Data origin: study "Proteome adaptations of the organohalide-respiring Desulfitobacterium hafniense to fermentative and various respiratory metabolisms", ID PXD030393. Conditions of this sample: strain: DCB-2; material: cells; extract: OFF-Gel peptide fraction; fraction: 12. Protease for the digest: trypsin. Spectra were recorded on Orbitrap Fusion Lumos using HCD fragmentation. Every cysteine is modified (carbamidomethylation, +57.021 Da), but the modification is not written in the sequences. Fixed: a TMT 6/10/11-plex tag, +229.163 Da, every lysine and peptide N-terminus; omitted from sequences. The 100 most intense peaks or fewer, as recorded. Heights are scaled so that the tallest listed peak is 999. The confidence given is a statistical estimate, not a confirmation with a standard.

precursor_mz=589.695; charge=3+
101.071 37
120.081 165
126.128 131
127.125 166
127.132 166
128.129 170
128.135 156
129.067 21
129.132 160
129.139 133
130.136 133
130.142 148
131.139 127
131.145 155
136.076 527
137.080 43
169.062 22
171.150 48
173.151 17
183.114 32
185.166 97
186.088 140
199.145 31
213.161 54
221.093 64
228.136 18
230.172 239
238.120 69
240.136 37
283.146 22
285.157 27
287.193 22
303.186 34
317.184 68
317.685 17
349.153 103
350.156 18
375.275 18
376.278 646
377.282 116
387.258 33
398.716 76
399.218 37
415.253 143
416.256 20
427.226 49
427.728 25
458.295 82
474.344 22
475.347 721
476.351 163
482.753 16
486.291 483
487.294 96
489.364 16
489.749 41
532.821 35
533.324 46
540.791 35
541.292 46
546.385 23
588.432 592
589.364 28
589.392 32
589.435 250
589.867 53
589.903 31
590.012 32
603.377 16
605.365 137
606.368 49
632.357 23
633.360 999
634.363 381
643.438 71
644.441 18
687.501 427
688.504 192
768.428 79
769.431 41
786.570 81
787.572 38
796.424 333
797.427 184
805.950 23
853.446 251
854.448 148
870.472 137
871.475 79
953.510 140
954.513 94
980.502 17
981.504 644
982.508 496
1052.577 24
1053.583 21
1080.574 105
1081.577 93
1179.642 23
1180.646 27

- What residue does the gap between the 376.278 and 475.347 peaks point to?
  Subtraction gives 99.069, which matches the residue mass of valine (V) (99.068).

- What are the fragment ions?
  101.07 immonium Q
120.08 immonium F
126.13 reporter ion
127.13 reporter ion
127.13 reporter ion
128.13 reporter ion
128.14 reporter ion
129.13 reporter ion
129.14 reporter ion
130.14 reporter ion
130.14 reporter ion
131.14 reporter ion
131.15 reporter ion
136.08 immonium Y
137.08 immonium Y M+1
171.15 VV-CO internal
185.17 VL-CO internal
186.09 GQ internal
199.15 VV internal
213.16 VL internal
221.09 YG internal
228.14 QV internal
230.17 intact tag
285.16 GQV internal
287.19 b1
349.15 YGQ internal
350.16 YGQ internal M+1
376.28 y1
377.28 y1 M+1
387.26 a2
415.25 b2
416.26 b2 M+1
458.30 a3
475.35 y2
476.35 y2 M+1
486.29 b3
487.29 b3 M+1
605.37 a4
606.37 a4 M+1
633.36 b4
634.36 b4 M+1
687.50 y4
688.50 y4 M+1
768.43 a5
769.43 a5 M+1
786.57 y5
787.57 y5 M+1
796.42 b5
797.43 b5 M+1
853.45 b6
854.45 b6 M+1
953.51 a7
954.51 a7 M+1
981.50 b7
982.51 b7 M+1
1052.58 a8
1053.58 a8 M+1
1080.57 b8
1081.58 b8 M+1
1179.64 b9
1180.65 b9 M+1

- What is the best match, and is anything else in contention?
  GQAFYGQVVLVK
Posterior probability: 99%

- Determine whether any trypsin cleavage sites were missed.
  Count: 0.

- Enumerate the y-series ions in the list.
  y1, y2, y4 and y5.

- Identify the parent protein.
  PhoH family protein (Dhaf_3602, B8FQT2), residues 416 to 427.

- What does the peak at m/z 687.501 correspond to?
  m/z 687.501 is identified as y4, representing the last 4 residues (VLVK), charge 1+.